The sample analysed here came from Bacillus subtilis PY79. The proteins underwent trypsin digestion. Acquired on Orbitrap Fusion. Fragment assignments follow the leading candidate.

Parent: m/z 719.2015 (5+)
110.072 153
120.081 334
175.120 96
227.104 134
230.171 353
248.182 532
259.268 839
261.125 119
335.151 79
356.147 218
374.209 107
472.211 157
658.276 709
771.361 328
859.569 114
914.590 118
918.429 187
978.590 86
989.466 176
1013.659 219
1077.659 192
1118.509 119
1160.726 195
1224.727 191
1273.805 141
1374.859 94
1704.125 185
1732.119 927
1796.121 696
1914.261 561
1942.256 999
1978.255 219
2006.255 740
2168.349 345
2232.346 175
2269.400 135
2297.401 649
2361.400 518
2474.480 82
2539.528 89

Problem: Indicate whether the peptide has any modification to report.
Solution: Yep: a TMT 6/10/11-plex tag on the N-terminus, oxidation on M1, a TMT 6/10/11-plex tag on K2, a TMT 6/10/11-plex tag on K9 and carbamidomethylation on C23.

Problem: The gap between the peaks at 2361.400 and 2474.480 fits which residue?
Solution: For a gap of 113.080, the match is leucine or isoleucine (L/I), with residue mass 113.084.

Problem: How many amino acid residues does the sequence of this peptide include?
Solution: It contains 24 residues.

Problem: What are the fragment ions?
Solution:
y1: 175.120
y2: 335.151
y3: 472.211
y5: 658.276
y6: 771.361
y7: 918.429
y8: 989.466
y9: 1118.509
b4: 978.590
b5: 1077.659
b6: 1224.727
b9: 1796.121
b11: 2006.255
b13: 2232.346
b14: 2361.400
b15: 2474.480
b4-CH4SO: 914.590
b5-CH4SO: 1013.659
b6-CH4SO: 1160.726
b8-CH4SO: 1374.859
b9-CH4SO: 1732.119
b11-CH4SO: 1942.256
b13-CH4SO: 2168.349
b14-CH4SO: 2297.401
b16-CH4SO: 2539.528
a11: 1978.255
int PE: 227.104
int PEE: 356.147
immonium H: 110.072
immonium F: 120.081
cleaved tag: 230.171

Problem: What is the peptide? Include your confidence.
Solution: (+229.16)-M(+15.99)K(+229.16)PFVFITK(+229.16)PIPEEIEAFIGEHC(+57.02)R
P(correct): 99%
Runners-up: none

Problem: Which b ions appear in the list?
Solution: b4, b5, b6, b9, b11, b13, b14 and b15.

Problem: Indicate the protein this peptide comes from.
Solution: Glyoxylate reductase / Glyoxylate reductase / Hydroxypyruvate reductase (B4122_1746, A0AAP1E3X5), residues 1 to 24.